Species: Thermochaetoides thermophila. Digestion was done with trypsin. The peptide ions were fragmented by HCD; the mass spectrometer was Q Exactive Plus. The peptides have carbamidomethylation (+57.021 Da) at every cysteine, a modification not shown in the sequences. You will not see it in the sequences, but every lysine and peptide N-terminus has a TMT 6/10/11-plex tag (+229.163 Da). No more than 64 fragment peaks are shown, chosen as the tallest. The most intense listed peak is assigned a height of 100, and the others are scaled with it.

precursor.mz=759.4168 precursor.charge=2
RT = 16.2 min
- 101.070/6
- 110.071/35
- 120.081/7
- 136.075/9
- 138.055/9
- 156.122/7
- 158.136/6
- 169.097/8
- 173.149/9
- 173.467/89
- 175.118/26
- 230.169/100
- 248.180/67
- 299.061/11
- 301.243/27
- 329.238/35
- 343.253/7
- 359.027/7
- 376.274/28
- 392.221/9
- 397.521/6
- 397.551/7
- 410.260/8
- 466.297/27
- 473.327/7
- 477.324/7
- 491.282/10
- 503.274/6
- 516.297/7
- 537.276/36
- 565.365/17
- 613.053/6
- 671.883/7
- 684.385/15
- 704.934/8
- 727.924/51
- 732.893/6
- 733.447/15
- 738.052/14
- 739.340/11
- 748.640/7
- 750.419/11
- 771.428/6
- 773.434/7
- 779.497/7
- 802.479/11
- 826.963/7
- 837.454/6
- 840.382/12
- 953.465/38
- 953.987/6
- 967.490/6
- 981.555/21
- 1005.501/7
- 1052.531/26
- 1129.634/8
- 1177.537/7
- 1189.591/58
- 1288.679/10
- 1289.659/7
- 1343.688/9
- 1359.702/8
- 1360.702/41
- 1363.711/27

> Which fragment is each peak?
175.118 y1, 537.276 y4, 739.340 y6, 840.382 y7, 953.465 y8, 1052.531 y9, 1189.591 y10, 329.238 b1, 466.297 b2, 565.365 b3, 779.497 b5, 981.555 b7, 491.282 b7++, 301.243 a1, 101.070 imm. Q, 110.071 imm. H, 120.081 imm. F, 230.169 cleaved tag

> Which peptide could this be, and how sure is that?
- VHVITSDFQSR - 99%

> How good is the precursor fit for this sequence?
Theoretical m/z 759.4173; mass error -0.7 ppm.

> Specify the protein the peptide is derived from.
Probable vacuolar protein sorting-associated protein 16 homolog (CTHT_0026760, G0S6M7, Chaetomium thermophilum), residues 240 to 250.

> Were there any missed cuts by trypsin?
The peptide contains none.

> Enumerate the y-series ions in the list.
y1, y4, y6, y7, y8, y9 and y10.